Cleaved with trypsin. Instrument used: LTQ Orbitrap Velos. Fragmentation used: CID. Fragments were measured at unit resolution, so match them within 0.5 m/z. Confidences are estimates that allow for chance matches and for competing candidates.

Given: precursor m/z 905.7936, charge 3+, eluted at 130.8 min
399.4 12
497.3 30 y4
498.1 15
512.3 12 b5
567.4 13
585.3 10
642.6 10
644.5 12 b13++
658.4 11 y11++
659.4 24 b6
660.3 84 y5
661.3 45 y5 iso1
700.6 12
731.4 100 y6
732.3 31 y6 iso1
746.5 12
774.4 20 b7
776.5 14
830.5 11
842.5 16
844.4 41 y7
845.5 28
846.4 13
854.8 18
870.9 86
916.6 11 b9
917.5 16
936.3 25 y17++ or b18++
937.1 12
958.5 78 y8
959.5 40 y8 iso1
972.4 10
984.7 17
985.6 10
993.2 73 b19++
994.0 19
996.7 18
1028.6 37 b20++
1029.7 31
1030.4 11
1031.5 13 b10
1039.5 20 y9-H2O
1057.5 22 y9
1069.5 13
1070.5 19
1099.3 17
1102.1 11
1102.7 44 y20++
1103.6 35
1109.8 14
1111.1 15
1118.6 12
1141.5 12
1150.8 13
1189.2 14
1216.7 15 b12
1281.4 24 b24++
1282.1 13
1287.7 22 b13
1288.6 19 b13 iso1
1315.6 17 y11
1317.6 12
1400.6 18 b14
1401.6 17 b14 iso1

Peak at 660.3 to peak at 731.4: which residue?
Observed 71.1, residue mass 71.0, matched to alanine (A).

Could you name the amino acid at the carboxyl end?
Lysine (K).

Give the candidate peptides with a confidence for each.
* VAEVLFDAADANAIEEVNLAYENVK[+8.0142], near certain, 99%